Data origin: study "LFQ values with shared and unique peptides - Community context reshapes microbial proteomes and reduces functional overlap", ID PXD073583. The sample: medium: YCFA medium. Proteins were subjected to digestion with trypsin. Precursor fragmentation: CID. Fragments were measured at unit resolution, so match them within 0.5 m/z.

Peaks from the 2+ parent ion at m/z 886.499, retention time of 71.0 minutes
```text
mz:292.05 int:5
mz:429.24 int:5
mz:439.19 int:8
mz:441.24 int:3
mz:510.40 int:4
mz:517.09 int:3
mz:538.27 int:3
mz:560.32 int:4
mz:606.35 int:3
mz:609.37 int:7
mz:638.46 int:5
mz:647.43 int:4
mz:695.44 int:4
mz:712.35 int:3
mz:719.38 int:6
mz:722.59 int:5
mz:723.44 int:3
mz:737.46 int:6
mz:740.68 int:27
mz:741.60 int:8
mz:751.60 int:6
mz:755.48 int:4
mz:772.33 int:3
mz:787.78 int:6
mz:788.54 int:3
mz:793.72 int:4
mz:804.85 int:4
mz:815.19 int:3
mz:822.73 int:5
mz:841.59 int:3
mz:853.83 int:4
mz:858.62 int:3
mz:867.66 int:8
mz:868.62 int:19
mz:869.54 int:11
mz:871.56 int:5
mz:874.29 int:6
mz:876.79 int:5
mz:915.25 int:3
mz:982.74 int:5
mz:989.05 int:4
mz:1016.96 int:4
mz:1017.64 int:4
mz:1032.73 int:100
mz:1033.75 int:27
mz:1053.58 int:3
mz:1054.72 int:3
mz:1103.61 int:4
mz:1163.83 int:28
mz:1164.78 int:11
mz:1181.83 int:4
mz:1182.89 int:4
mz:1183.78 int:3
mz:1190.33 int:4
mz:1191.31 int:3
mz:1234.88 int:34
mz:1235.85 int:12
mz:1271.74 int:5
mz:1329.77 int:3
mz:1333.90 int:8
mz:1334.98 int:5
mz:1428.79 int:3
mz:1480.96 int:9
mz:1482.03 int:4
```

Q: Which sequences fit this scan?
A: YQFVAMPLALHGVVVK 0.99

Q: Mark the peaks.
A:
  439.19 b3
  510.40 a4
  517.09 y10^2+
  538.27 b4
  609.37 b5
  638.46 y6
  712.35 a6
  751.60 y7
  822.73 y8
  1032.73 y10
  1033.75 y10 isotope
  1163.83 y11
  1164.78 y11 isotope
  1234.88 y12
  1235.85 y12 isotope
  1271.74 b11
  1333.90 y13
  1334.98 y13 isotope
  1480.96 y14
  1482.03 y14 isotope

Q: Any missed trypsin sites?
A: No missed cleavages.

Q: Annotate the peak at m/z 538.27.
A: m/z 538.27, ion b4, the first 4 residues (YQFV), charge 1+.